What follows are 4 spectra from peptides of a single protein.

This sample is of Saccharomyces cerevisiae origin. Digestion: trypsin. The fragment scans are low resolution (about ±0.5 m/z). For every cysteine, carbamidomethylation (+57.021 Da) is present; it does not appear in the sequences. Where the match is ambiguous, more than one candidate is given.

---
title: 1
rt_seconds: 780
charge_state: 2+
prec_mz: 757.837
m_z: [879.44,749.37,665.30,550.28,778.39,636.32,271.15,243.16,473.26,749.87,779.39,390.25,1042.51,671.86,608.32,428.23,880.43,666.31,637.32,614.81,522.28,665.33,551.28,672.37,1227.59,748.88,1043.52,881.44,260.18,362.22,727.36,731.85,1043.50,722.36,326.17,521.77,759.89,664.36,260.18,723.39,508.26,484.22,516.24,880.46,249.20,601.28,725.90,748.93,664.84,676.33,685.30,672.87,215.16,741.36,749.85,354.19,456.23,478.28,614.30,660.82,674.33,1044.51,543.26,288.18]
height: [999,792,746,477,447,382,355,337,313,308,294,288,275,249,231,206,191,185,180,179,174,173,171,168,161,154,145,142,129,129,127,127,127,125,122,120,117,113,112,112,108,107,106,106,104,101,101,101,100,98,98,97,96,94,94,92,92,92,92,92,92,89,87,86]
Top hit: WTGQYTLDCNTR
Certainty: 99%
Runners-up: n/a
Peak labels: 879.44 y7, 665.30 y5, 550.28 y4, 778.39 y6, 636.32 b5, 473.26 b4, 390.25 y3, 1042.51 y8, 608.32 a5, 880.43 y7 isotope, 637.32 b5 isotope, 551.28 y4 isotope, 1227.59 y10, 748.88 prec-H2O++, 260.18 a2, 1043.50 y8 isotope, 521.77 y8++, 664.84 y11++, 456.23 b4-NH3, 614.30 y10++, 288.18 b2

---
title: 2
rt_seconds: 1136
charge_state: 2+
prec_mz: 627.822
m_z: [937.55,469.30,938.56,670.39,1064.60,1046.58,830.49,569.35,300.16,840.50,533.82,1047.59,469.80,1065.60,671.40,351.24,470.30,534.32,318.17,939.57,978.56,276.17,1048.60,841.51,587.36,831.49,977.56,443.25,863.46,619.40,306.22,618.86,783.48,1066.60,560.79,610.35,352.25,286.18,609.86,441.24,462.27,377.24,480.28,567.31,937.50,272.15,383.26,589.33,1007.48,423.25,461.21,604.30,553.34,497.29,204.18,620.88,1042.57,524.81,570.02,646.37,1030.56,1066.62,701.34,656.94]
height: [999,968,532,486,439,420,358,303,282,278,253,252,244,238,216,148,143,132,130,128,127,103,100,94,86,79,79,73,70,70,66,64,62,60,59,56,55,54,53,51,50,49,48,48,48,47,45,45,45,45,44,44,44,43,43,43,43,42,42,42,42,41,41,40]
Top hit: TSEPGLTFAFGK
Certainty: 99%
Runners-up: n/a
Peak labels: 937.55 y9, 469.30 y9++, 938.56 y9 isotope, 670.39 y6, 569.35 y5, 300.16 b3-H2O, 840.50 y8, 533.82 y10++, 671.40 y6 isotope, 351.24 y3, 318.17 b3, 841.51 y8 isotope, 618.86 prec-H2O++, 783.48 y7, 567.31 b6-H2O, 204.18 y2

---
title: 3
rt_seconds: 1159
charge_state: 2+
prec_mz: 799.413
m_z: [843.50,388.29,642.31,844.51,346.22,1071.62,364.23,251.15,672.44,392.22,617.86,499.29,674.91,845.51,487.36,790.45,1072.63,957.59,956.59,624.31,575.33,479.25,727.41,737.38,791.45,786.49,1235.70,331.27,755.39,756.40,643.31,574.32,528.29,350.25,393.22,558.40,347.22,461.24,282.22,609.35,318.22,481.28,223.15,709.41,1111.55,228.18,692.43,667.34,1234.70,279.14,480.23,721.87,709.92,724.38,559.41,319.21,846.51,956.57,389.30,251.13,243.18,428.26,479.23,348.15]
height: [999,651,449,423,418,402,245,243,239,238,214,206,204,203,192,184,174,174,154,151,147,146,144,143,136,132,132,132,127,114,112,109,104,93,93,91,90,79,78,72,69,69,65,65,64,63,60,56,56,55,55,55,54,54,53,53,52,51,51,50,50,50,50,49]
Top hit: YSIYDLGNNAVGLAK
Certainty: 99%
Runners-up: n/a
Peak labels: 843.50 y9, 388.29 y4, 642.31 b5, 844.51 y9 isotope, 346.22 b3-H2O, 1071.62 y11, 364.23 b3, 251.15 b2, 672.44 y7, 617.86 y12++, 499.29 a4, 487.36 y5, 790.45 prec-H2O++, 1072.63 y11 isotope, 956.59 y10, 624.31 b5-H2O, 727.41 a6, 737.38 b6-H2O, 786.49 y8, 331.27 y3, 755.39 b6, 643.31 b5 isotope, 558.40 y6, 223.15 a2, 1111.55 b10, 1234.70 y12, 389.30 y4 isotope

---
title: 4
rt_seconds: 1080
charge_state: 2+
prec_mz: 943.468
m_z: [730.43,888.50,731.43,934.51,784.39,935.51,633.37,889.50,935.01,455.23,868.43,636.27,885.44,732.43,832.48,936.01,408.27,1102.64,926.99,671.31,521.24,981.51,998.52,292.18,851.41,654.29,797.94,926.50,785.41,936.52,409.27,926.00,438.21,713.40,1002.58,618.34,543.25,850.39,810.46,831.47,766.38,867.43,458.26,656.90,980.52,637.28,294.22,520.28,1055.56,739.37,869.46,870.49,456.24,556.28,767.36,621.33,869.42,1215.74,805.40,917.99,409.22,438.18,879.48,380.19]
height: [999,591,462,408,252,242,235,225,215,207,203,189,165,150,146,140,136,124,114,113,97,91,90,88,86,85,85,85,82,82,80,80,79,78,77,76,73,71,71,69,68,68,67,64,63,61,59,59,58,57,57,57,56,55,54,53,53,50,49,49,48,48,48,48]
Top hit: QYYTDITLGTPPQNFK
Certainty: 99%
Runners-up: n/a
Peak labels: 730.43 y6, 888.50 y8, 731.43 y6 isotope, 934.51 prec-H2O++, 784.39 b6, 633.37 y5, 889.50 y8 isotope, 455.23 b3, 868.43 b7-NH3, 885.44 b7, 408.27 y3, 1102.64 y10, 671.31 b5, 981.51 b8-NH3, 998.52 b8, 292.18 b2, 654.29 b5-NH3, 797.94 y14++, 785.41 b6 isotope, 438.21 b3-NH3, 713.40 y6-NH3, 831.47 y7, 766.38 b6-H2O, 867.43 b7-H2O, 980.52 b8-H2O, 294.22 y2, 1055.56 b9, 456.24 b3 isotope, 556.28 b4, 869.42 b7-NH3 isotope, 1215.74 y11, 409.22 y3 isotope, 879.48 y15++

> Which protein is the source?
Saccharopepsin (PEP4, P07267).

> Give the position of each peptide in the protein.
QYYTDITLGTPPQNFK (90-105), TSEPGLTFAFGK (182-193), WTGQYTLDCNTR (320-331), YSIYDLGNNAVGLAK (389-403).

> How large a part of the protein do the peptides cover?
The peptides include 55 of the 405 residues of the protein (14%).